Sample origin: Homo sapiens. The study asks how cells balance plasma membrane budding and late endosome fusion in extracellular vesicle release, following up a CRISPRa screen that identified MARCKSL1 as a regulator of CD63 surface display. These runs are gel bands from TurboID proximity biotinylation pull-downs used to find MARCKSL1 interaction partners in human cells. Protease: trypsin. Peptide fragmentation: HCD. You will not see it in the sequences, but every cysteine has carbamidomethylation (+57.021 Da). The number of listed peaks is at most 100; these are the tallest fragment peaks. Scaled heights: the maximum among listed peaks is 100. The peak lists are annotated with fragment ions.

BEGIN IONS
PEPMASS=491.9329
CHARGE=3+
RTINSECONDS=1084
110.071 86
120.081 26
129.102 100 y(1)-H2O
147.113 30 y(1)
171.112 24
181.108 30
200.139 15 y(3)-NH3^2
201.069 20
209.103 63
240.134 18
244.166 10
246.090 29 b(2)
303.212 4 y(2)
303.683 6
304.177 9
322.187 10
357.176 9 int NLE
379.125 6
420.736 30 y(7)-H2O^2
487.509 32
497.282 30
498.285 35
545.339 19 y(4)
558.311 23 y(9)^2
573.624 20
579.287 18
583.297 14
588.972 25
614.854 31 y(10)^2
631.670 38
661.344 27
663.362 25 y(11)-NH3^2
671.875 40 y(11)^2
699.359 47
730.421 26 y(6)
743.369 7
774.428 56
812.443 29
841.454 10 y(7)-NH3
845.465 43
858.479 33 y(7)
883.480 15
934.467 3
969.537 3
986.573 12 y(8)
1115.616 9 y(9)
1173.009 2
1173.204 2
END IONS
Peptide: MNLEKQNAELRK - very high
PTMs: none | Calculated monoisotopic mass: 1472.7769 Da | Precursor mass error: -0.1 ppm | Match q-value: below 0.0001